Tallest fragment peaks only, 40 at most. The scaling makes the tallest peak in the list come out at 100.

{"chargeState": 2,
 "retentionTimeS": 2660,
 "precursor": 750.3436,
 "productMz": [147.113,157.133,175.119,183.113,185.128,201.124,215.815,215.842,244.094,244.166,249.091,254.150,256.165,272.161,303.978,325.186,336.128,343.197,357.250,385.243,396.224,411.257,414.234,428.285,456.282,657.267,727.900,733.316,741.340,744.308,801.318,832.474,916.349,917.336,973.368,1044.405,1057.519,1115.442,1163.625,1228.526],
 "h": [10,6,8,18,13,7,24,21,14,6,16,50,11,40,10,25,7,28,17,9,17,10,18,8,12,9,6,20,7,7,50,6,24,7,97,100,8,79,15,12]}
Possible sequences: no reliable match
Neutral mass: 1498.673 Da

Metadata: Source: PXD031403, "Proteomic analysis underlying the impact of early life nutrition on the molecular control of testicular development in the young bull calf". In terms of species, the sample is from Bos taurus. Experimental condition: material: testes parenchyma. Proteins were subjected to digestion with trypsin. Note that the data were acquired on Q Exactive with HCD fragmentation.